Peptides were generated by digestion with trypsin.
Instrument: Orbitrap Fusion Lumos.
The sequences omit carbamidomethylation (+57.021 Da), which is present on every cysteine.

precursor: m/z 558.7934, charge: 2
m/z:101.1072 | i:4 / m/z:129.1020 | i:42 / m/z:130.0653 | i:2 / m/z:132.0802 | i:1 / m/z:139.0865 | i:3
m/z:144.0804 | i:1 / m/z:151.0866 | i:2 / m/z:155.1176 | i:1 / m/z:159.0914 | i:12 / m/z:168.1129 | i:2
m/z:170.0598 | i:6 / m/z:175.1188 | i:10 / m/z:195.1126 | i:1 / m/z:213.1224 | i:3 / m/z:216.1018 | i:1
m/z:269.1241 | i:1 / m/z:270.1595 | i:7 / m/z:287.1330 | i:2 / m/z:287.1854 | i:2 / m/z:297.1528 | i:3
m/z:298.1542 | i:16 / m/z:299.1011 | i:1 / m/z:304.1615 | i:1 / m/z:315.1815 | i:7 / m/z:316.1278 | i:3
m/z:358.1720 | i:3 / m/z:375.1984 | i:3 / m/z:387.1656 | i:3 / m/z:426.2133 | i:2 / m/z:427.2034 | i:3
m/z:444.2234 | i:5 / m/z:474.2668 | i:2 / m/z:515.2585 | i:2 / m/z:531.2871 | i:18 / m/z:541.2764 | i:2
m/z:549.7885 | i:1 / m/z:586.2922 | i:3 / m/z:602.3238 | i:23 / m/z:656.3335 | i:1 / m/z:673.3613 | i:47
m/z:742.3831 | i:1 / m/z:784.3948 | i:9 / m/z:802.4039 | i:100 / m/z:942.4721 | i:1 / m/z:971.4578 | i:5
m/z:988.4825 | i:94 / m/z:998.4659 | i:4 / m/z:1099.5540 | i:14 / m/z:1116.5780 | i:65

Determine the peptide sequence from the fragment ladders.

The precursor has m/z 558.7934 and charge 2+, which gives a neutral mass of 1115.572 Da.

The y ladder begins at 19.018 (water plus a proton) and is read from the C-terminus:
y1 175.1188: +156.1010 = R
y2 304.1615: +129.0427 = E
y3 375.1984: +71.0369 = A
y4 474.2668: +99.0684 = V
y5 531.2871: +57.0203 = G
y6 602.3238: +71.0367 = A
y7 673.3613: +71.0375 = A
y8 802.4039: +129.0426 = E
y9 988.4825: +186.0786 = W
Final y -> MH+: 128.10 = K

b ladder (N-terminus first), start = proton (1.007):
b2 315.1815: +314.1742 = maybe K + W; order not shown
b3 444.2234: +129.0419 = E
b4 515.2585: +71.0351 = A
b5 586.2922: +71.0337 = A
b? 742.3831: +156.0909 = maybe R, or G + V; order not shown
b? 942.4721: +200.0890 = maybe A + E; order not shown
From the final b ion to the whole peptide (MH+ minus water): 156.10 = R

The peptide assignment is KWEAAGVAER, for which the calculated mass is 1115.572 Da.

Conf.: near certain, 99%
Matched peaks:
mz,ion
101.11,a1
159.09,imm(W)
175.12,y1
287.13,y2-NH3
287.19,a2
298.15,b2-NH3
304.16,y2
315.18,b2
316.13,WE internal
358.17,y3-NH3
375.20,y3
387.17,WEA internal
426.21,b3-H2O
444.22,b3
474.27,y4
515.26,b4
531.29,y5
549.79,precursor-H2O 2+
586.29,b5
602.32,y6
656.33,y7-NH3
673.36,y7
742.38,b7
784.39,y8-H2O
802.40,y8
942.47,b9
971.46,y9-NH3
988.48,y9
1116.58,precursor